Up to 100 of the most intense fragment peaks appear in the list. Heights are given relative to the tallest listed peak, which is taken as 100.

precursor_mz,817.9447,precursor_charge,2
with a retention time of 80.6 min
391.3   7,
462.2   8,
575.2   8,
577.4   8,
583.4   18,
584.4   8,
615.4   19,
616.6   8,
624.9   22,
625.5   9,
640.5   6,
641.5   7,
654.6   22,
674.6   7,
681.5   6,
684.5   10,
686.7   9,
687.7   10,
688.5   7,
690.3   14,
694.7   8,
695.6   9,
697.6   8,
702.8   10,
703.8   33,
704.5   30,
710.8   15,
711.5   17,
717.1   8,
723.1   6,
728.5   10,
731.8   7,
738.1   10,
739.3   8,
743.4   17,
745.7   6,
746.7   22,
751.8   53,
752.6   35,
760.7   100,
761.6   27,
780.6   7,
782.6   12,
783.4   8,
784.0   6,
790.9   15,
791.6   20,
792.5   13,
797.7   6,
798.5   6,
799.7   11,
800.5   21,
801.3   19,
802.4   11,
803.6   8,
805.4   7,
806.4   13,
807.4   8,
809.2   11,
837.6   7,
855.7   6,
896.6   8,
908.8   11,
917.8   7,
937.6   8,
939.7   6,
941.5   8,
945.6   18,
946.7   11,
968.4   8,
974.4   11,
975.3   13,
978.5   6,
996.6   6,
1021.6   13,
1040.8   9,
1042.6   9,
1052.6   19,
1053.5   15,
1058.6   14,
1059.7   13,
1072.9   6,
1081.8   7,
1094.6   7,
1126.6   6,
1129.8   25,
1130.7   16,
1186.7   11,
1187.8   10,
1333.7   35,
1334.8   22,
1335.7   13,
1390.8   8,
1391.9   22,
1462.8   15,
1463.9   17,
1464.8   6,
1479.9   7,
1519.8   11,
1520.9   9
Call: LKEIVTNFLAGFE[Carbamidomethyl]P (leaning)
Neutral mass: 1633.875 Da
Ion assignments: 760.7 -> b13++ | 1333.7 -> b12 | 1129.8 -> b10 | 1334.8 -> b12 isotope | 1052.6 -> y9 | 583.4 -> b5 | 945.6 -> b8 | 1130.7 -> b10 isotope | 1053.5 -> y9 isotope | 1058.6 -> b9 | 690.3 -> y6 | 1186.7 -> b11 | 809.2 -> prec-H2O++ | 946.7 -> b8 isotope | 1519.8 -> b13 | 684.5 -> b6 | 1187.8 -> b11 isotope | 1520.9 -> b13 isotope | 584.4 -> b5 isotope | 577.4 -> y5 | 837.6 -> y7 | 780.6 -> b7-H2O | 798.5 -> b7

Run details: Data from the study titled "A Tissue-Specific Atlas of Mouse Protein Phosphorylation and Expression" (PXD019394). The sample was obtained from Mus musculus. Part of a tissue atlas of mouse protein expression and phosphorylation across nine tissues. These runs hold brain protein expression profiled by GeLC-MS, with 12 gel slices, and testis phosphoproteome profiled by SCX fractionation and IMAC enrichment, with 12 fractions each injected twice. Enzymatic digestion was performed using trypsin. Note that the data were acquired on LTQ Orbitrap with CID fragmentation. Fragment m/z values are accurate only to about 0.5.